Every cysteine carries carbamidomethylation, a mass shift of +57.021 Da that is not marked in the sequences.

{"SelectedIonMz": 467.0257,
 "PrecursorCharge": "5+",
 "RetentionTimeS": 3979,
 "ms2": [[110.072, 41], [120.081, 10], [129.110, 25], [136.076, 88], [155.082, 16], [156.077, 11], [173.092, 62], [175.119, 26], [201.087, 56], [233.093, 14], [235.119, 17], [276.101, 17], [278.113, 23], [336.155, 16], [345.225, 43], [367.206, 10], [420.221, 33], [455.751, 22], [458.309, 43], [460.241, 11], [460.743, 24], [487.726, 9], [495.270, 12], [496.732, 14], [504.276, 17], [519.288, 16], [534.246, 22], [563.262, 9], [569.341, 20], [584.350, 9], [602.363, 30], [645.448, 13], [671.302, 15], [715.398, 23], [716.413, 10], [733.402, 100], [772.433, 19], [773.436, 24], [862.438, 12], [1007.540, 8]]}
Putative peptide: YLHAPDHGTPVEETLHACQR [0.60]
Peak assignments:
110.072: immonium H
136.076: immonium Y
175.119: y1
336.155: y5^2+
487.726: b9-H2O^2+
496.732: b9^2+
534.246: y4
563.262: y9-H2O^2+
671.302: y5

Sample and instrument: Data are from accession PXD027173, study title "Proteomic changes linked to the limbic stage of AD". Source species: Homo sapiens. Postmortem brain regions affected in the limbic stage of Alzheimer's disease (Braak III-IV) were compared with control brains by global proteomics, acetylation stoichiometry and phosphoproteomics. The regions are total hippocampus, CA1, entorhinal cortex and perirhinal cortex. Only 7 runs are deposited here, all from Alzheimer's disease tissue, mostly phosphoproteome runs. Digestion: trypsin. Fragmentation: HCD; instrument: Q Exactive HF.